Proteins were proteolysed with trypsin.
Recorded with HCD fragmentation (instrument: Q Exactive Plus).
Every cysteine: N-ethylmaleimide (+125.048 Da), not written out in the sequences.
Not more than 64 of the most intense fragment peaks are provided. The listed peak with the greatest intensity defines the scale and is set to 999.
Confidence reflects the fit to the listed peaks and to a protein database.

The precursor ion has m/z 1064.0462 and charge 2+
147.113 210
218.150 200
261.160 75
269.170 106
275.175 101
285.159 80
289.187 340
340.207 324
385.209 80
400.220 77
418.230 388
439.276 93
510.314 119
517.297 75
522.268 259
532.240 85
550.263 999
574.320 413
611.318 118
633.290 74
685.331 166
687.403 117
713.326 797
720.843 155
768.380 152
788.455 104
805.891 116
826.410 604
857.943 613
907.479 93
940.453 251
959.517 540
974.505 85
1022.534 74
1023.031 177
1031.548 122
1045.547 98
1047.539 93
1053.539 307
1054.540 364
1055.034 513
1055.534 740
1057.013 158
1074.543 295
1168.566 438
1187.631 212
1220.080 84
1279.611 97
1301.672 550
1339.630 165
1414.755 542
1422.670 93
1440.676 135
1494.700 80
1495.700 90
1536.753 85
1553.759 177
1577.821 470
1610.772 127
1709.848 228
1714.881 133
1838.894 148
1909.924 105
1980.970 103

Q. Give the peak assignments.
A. y(1) (147.113); y(2) (218.150); y(3) (289.187); y(4) (418.230); y(5) (517.297); y(6) (574.320); y(7) (687.403); y(8) (788.455); y(10) (959.517); y(11) (1074.543); y(12) (1187.631); y(13) (1301.672); y(14) (1414.755); y(15) (1577.821); y(16) (1714.881); y(16)^2+ (857.943); y(17)^2+ (907.479); b(5) (550.263); b(6) (713.326); b(7) (826.410); b(8) (940.453); b(9) (1053.539); b(10) (1168.566); b(12) (1339.630); b(13) (1440.676); b(13)^2+ (720.843); b(14) (1553.759); b(15) (1610.772); b(15)^2+ (805.891); b(16) (1709.848); b(17) (1838.894); b(18) (1909.924); b(19) (1980.970); y(4)-18 (400.220); b(13)-18 (1422.670); b(14)-18^2+ (768.380); a(5) (522.268); a(6) (685.331); parent-18^2+ (1055.034); parent-17^2+ (1055.534); b(9) isotope (1054.540)

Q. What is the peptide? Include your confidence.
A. (pyro)-QTTVHYLNLDGNTLGVEAAK, 99%